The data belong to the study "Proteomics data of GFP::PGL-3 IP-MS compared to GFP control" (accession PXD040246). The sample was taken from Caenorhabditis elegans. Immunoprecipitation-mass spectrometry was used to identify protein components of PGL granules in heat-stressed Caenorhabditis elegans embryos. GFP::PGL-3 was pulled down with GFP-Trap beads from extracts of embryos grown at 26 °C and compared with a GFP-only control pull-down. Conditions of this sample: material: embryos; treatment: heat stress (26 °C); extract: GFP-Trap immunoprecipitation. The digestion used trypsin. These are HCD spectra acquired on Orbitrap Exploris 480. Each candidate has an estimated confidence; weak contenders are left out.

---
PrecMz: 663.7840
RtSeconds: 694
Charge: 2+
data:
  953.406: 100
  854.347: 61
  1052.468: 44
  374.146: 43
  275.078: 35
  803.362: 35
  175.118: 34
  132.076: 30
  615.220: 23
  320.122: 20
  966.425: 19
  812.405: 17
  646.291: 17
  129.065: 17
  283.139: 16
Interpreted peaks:
y1 175.118
y8 854.347
y9 953.406
y10 1052.468
b2 275.078
b3 374.146
Peptide call: NC[Carbamidomethyl]VVSDESSSSR (confidence 90%)
Modifications: carbamidomethylation on C2 | Protein match: Maternal embryonic leucine zipper kinase (pig-1, U4PR86) | Neutral mass: 1325.553 Da | Stretches of unproven order: N1-C2, S5-S11